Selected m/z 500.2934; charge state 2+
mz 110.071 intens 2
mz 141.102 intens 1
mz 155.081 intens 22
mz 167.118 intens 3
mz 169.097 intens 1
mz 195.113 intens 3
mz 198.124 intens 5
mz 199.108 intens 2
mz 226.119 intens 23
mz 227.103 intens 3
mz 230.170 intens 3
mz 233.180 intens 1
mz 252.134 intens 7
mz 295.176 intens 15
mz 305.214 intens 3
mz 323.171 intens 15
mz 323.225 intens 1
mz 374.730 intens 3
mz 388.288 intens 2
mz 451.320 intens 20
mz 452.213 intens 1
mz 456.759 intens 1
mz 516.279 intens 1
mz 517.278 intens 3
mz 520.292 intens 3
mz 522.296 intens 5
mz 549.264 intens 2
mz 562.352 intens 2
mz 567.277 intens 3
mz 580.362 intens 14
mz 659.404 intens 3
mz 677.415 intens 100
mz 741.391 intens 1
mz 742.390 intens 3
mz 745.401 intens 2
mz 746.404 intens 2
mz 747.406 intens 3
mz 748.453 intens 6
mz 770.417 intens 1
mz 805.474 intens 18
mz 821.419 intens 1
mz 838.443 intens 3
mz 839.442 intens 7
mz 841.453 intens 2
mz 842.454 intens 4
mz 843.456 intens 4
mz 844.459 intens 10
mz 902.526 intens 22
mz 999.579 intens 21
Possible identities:
  AGPPPEK[TMTpro]: 0.75
Precursor neutral mass: 998.572 Da
Assignments: [(451.320, "y1+"), (580.362, "y2+"), (677.415, "y3+"), (226.119, "b3+"), (323.171, "b4+"), (549.264, "b6+"), (562.352, "y2-H2O+"), (659.404, "y3-H2O+"), (198.124, "a3+"), (295.176, "a4+"), (999.579, "precursor+"), (155.081, "internal GP"), (167.118, "internal PP-CO"), (195.113, "internal PP"), (199.108, "internal PE-CO"), (227.103, "internal PE"), (252.134, "internal GPP"), (305.214, "whole tag")]

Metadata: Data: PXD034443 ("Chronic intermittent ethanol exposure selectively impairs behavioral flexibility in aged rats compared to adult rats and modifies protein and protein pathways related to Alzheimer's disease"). Species of origin: Rattus norvegicus. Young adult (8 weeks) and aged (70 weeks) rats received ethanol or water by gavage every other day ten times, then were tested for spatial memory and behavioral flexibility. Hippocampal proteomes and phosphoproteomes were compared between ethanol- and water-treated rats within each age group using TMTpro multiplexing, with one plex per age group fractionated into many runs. The sample: material: hippocampus; time: young adult (8 weeks old at start); tmt mix: ethanol gavage and water gavage rats; fraction: 1. Digested with trypsin. Acquired on Q Exactive HF.